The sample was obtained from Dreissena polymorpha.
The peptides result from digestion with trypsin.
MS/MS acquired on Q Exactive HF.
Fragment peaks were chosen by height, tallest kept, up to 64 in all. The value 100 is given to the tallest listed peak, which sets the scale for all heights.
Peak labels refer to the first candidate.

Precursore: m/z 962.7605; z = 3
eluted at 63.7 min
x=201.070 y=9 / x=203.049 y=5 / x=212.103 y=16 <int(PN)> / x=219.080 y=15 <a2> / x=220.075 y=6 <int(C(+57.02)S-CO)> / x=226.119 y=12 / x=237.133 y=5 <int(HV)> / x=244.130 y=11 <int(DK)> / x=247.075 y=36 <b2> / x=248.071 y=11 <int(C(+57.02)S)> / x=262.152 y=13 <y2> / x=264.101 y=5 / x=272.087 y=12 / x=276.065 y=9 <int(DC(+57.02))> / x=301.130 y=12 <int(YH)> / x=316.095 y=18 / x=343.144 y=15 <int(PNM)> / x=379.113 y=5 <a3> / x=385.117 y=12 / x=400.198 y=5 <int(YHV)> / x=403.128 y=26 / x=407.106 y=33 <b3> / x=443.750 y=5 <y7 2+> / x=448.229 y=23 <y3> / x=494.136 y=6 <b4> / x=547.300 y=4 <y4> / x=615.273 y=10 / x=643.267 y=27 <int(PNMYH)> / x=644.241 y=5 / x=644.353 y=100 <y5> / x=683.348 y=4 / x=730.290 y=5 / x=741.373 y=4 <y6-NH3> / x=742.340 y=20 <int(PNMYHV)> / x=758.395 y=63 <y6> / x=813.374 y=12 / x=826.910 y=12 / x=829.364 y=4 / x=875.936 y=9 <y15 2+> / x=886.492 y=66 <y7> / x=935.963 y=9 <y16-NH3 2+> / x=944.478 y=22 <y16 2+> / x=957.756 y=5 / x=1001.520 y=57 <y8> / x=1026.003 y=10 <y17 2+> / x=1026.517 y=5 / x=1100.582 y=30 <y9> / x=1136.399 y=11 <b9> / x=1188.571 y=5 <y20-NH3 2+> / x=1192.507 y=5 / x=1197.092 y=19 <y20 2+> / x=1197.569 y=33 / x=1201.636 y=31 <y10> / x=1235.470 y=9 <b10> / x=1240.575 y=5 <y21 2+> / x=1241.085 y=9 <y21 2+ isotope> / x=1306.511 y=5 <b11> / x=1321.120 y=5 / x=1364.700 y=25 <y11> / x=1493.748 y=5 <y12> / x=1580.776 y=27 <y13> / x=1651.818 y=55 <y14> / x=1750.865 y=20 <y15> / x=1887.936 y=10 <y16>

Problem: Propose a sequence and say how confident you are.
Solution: {"MDC(+57.02)SPNMYHVASEYTVDKNPVWSR": 0.99}